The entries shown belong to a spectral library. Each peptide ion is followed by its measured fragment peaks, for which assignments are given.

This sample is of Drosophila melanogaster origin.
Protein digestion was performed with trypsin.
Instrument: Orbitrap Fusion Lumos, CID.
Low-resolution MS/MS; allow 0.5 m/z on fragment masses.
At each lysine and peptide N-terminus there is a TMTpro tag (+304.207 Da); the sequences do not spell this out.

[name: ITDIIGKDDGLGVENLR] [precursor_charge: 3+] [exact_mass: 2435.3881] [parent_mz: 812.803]
         Peak           m/z intensidade %    atribuição
=======================================================
            1         402.2             5          y(3)
            2         418.3             7          b(1)
            3         451.3             6
            4         563.4             6
            5         634.4            37          b(3)
            6         635.4             7     b(3) iso1
            7         675.6             8       b(7) 2+
            8         687.4             7          y(6)
            9         733.1            33       b(8) 2+
           10         747.4            20          b(4)
           11         748.4            14
           12         749.4             7
           13         789.2            15      y(12) 2+
           14         790.4            86       b(9) 2+
           15         791.1            20
           16         792.2             7
           17         801.0             8
           18         803.8            21
           19         845.6             7      y(13) 2+
           20         857.5            67          y(8)
           21         858.5            19     y(8) iso1
           22         860.6            12          b(5)
           23         875.6             9      b(11) 2+
           24         876.4            10
           25         877.5            13
           26         878.4             6
           27         902.2            54      y(14) 2+
           28         904.1             9      b(12) 2+
           29         953.6             9      b(13) 2+
           30         972.6            25          y(9)
           31         973.6             5     y(9) iso1
           32        1000.7             5
           33        1010.2            26      y(16) 2+
           34        1018.2            14      b(14) 2+
           35        1024.6             5
           36        1061.5             5
           37        1075.2             8      b(15) 2+
           38        1087.6             6         y(10)
           39        1102.6             5
           40        1103.2             8
           41        1104.3            11
           42        1129.9            16
           43        1131.1            10
           44        1131.9            12      b(16) 2+
           45        1132.8             5
           46        1138.5           100
           47        1139.3            73
           48        1140.4            89
           49        1141.4            47
           50        1142.2            10
           51        1153.4             6
           52        1154.4             6
           53        1191.6             6
           54        1419.8             5
           55        1462.8             6
           56        1463.7            19
           57        1464.7            16
           58        1465.8             8
           59        1466.8            10
           60        1467.8            17
           61        1468.8            12
           62        1469.7             5
           63        1470.8             5
           64        1576.9             5         y(12)
//
Assignment confidence: 99%

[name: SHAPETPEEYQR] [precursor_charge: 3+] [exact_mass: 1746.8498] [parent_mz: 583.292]
         Peak           m/z intensidade %    atribuição
=======================================================
            1         199.1             2
            2         227.2             7
            3         251.2             8
            4         265.2            18       b(2) 2+
            5         286.6             2
            6         299.9             2
            7         300.7            13       b(3) 2+
            8         310.1             4
            9         328.2            13
           10         349.4             3       b(4) 2+
           11         392.3             7          b(1)
           12         399.9             3
           13         411.4            11       y(6) 2+
           14         413.8            17       b(5) 2+
           15         450.3             3
           16         452.8             5
           17         455.3            23   b(6)-H2O 2+
           18         462.1             5
           19         463.6             2
           20         464.4            20       b(6) 2+
           21         466.3             5          y(3)
           22         490.5             3
           23         501.3             2          a(2)
           24         503.3             3
           25         511.3             4      b(2)-H2O
           26         528.3             3
           27         529.3            29          b(2)
           28         530.3             6     b(2) iso1
           29         537.5             3
           30         547.4             2
           31         548.4             3
           32         552.5             3
           33         555.5             5
           34         557.9             5
           35         560.2            10
           36         561.4             3
           37         565.6            33
           38         566.3            14
           39         568.6             3
           40         571.6             2
           41         572.4             7          a(3)
           42         574.7           100       y(9) 2+
           43         575.4            32
           44         577.4            26
           45         595.3             5          y(4)
           46         599.5             5
           47         600.4            90          b(3)
           48         601.4            18     b(3) iso1
           49         610.4            16      y(10) 2+
           50         642.0             3       b(9) 2+
           51         659.5             2
           52         724.3             4          y(5)
           53         796.5             2
           54         821.4            39          y(6)
           55         822.4            17     y(6) iso1
           56         826.5             3          b(5)
           57         828.1             2
           58         909.4             3      b(6)-H2O
           59         922.4            22          y(7)
           60         923.4             8     y(7) iso1
           61         927.5             3          b(6)
           62        1051.5             4          y(8)
           63        1148.5            14          y(9)
           64        1149.5             6     y(9) iso1
//
Assignment confidence: 99%